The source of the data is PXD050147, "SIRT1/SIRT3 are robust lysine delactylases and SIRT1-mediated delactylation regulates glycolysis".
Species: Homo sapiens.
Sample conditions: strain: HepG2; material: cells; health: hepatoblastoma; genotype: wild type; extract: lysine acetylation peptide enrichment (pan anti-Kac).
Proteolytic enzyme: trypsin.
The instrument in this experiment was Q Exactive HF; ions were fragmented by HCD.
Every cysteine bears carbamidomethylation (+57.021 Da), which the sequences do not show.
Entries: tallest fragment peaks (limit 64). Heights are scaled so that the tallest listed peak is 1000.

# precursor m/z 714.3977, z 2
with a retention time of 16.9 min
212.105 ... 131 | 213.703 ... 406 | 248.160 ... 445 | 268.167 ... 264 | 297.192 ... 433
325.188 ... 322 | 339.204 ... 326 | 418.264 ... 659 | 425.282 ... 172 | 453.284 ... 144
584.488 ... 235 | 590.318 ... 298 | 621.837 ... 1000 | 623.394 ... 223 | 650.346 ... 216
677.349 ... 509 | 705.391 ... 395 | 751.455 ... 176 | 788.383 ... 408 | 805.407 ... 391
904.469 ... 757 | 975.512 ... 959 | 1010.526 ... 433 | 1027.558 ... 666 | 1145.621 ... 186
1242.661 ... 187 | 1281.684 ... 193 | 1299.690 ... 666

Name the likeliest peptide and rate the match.
KGPGLAVQSGDK[Acetyl]TK
Certainty: 0.98

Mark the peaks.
[(212.11, "int GPG"), (248.16, "y2"), (268.17, "int PGL"), (325.19, "int GPGL"), (339.20, "int PGLA"), (418.26, "y3"), (453.28, "b5"), (590.32, "y5"), (621.84, "y12++"), (623.39, "b7"), (650.35, "y13++"), (677.35, "y6"), (705.39, "precursor-H2O++"), (751.46, "b8"), (788.38, "y7-NH3"), (805.41, "y7"), (904.47, "y8"), (975.51, "y9"), (1010.53, "b11"), (1145.62, "y11"), (1242.66, "y12"), (1281.68, "b13"), (1299.69, "y13")]

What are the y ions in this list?
y2, y3, y5, y6, y7, y8, y9, y11, y12 and y13.

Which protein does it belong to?
RNA-binding protein 14 (RBM14, Q96PK6), residues 153 to 166.

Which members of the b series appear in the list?
b5, b7, b8, b11 and b13.